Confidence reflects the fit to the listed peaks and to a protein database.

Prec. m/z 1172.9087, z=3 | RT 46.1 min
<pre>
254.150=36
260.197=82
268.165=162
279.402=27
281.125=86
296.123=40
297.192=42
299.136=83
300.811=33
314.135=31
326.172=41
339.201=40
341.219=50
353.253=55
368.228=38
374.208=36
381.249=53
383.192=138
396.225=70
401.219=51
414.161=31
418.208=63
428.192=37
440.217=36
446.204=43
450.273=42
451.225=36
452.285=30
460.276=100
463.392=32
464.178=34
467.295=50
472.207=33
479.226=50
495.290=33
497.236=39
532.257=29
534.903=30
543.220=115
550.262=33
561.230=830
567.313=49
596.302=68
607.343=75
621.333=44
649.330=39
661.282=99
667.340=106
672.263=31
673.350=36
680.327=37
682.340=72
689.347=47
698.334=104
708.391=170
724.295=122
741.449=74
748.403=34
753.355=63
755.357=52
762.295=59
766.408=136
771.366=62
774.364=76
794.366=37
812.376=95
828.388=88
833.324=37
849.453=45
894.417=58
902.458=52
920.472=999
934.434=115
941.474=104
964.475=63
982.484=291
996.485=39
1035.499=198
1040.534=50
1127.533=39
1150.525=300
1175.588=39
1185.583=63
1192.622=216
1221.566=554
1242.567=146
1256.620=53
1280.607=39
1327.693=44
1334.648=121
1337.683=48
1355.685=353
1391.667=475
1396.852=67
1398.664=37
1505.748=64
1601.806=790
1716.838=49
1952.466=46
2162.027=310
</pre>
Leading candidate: VAGGPLGDVTDPIYPGGSFDPLGLADDPDTFAELK
Probability correct: 0.99
Theoretical neutral mass: 3515.6984 Da
Precursor mass error: +1.7 ppm
Bond coverage: 18 of 34
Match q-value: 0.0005
Observed mass: 3515.704 Da
Peak annotations: y8 (920.47); int PGGSFD (561.23); y15 (1601.81); y11 (1221.57); y13 (1391.67); b14 (1355.69); y21 (2162.03); y10 (1150.53); b11 (982.48); b13 (1192.62); y9 (1035.50); y6 (708.39); int GPL (268.17); int PLGD (383.19); b9 (766.41); y12 (1334.65); b8 (667.34); y4 (460.28); int PDTFAE (661.28); int PGGS (299.14); y2 (260.20); y5 (607.34); b11-H2O (964.48); int PLGL (381.25); y8-H2O (902.46); a6 (467.30); y16 (1716.84); int PLGLAD (567.31); b14-H2O (1337.68); b10-H2O (849.45); a14 (1327.69); int PGGSF (446.20); int DPI (326.17); int TDP-H2O (296.12); b8-H2O (649.33); int PIY (374.21); b9-H2O (748.40); b6 (495.29); int TDP (314.14); int PLGLA (452.29)

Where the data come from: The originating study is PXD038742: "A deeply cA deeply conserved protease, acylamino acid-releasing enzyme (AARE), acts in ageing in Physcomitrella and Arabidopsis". Conditions of this sample: organism: Physcomitrella patens. Proteins were proteolysed with trypsin. Acquisition was done on Q Exactive.